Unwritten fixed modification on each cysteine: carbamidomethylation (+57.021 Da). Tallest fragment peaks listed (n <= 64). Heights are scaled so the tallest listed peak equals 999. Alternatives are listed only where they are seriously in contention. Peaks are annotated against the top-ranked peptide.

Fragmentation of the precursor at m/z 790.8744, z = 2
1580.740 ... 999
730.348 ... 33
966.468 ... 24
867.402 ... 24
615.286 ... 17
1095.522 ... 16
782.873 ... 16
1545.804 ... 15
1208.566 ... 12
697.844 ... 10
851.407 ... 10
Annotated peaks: 615.29: b5, 697.84: y11^2+, 730.35: y6, 851.41: b7, 867.40: y7, 966.47: y8, 1095.52: y9, 1580.74: precursor
Likeliest peptide: DAWLEVHEEAEPR, 90%
Modified residues: none
Formula: C69H101N19O24
Monoisotopic mass: 1579.7267 Da
Backbone bonds with an ion: 5 of 12
Precursor neutral mass: 1579.734 Da

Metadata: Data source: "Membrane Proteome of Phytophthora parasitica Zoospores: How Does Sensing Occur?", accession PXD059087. The sample originates from Phytophthora nicotianae. Flagella and cell bodies separated, membrane proteins enriched (Mem-PER kit), SDS-PAGE gel bands trypsin-digested, C18 desalted; nanoElute C18 Aurora column, timsTOF Pro, positive DDA-PASEF, PEAKS label-free quantification. Digestion protease: trypsin. Recorded on timsTOF Pro.